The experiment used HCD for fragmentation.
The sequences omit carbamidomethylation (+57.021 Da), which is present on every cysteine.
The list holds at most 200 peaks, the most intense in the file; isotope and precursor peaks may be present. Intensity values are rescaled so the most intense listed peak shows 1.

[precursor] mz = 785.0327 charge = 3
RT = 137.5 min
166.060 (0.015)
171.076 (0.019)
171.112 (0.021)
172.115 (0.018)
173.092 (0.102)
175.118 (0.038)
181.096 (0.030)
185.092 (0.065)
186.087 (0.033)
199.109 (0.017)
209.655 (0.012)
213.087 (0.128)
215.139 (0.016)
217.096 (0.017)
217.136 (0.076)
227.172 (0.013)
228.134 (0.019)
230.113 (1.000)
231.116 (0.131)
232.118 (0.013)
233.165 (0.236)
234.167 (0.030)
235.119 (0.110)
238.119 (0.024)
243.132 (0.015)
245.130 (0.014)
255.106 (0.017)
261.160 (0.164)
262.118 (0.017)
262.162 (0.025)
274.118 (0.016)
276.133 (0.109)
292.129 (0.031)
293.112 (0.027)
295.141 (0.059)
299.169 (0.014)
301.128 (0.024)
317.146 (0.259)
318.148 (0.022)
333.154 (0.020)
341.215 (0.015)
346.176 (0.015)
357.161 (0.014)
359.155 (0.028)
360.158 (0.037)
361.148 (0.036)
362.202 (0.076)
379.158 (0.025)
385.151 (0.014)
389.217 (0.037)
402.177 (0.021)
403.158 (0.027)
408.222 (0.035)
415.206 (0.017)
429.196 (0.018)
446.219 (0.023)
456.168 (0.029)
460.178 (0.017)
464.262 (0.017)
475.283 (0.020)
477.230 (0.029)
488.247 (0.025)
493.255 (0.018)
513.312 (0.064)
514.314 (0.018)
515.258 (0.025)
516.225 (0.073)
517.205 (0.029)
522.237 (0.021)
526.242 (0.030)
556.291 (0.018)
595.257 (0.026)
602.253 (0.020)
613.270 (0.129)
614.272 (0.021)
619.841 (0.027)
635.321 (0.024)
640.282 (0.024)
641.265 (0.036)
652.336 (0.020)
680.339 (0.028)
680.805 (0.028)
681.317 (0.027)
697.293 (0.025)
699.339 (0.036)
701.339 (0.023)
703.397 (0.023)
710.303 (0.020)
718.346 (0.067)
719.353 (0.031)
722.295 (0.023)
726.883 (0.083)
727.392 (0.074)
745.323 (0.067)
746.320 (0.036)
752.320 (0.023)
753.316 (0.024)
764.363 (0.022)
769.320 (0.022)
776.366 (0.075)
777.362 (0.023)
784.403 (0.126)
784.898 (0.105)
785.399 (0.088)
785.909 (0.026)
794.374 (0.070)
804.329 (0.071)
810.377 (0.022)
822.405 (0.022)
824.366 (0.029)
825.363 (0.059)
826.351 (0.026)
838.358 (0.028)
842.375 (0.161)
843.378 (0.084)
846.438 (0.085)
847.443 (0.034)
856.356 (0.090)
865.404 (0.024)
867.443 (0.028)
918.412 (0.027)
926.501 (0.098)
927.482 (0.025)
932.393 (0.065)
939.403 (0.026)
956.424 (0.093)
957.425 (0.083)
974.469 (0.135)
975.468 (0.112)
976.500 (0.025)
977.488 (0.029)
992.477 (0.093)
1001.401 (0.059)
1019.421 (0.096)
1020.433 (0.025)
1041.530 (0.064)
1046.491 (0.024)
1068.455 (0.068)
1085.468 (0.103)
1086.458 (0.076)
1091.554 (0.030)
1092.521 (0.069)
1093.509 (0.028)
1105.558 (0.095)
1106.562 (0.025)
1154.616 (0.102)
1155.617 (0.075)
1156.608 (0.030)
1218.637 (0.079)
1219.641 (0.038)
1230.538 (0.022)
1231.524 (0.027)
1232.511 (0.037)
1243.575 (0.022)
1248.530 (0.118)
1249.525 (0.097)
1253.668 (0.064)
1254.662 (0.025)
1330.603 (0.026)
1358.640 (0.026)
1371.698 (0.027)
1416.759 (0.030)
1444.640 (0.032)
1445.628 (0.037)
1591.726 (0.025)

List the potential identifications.
IFQGSFGGPTLYENPHYQSPN [99%]

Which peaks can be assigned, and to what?
171.11 internal-PT-CO, 181.10 internal-PT-H2O, 185.09 internal-SP, 186.09 internal-QG, 199.11 internal-PT, 213.09 y_2-NH3, 215.14 internal-TL, 230.11 y_2, 231.12 y_2+i, 232.12 y_2+2i, 233.17 a_2, 234.17 a_2+i, 235.12 internal-PH, 261.16 b_2, 262.12 internal-FGG, 262.16 b_2+i, 276.13 internal-FQ, 292.13 internal-YQ, 293.11 internal-YE, 301.13 internal-HY, 317.15 y_3, 318.15 y_3+i, 333.15 internal-FQG, 361.15 internal-YQS-H2O, 379.16 internal-YQS, 389.22 b_3, 515.26 b_5-H2O, 526.24 internal-PHYQ, 613.27 internal-PHYQS, 614.27 internal-PHYQS+i, 680.34 b_6, 681.32 y_11^2, 745.32 y_6, 746.32 y_6+i, 776.37 b_8-H2O, 794.37 b_8, 824.37 y_7-H2O, 825.36 y_7-NH3, 842.38 y_7, 843.38 y_7+i, 939.40 y_8-NH3, 956.42 y_8, 957.43 y_8+i, 974.47 b_10-H2O, 975.47 b_10-H2O+i, 992.48 b_10, 1068.46 y_9-NH3, 1085.47 y_9, 1105.56 b_11, 1106.56 b_11+i, 1230.54 y_10-H2O, 1231.52 y_10-NH3, 1248.53 y_10, 1249.53 y_10+i, 1444.64 y_12-H2O, 1445.63 y_12-NH3, 1591.73 b_15-NH3

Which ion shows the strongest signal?
The peak at m/z 230.113 belongs to y_2, i.e. the last 2 residues (PN), charge 1+.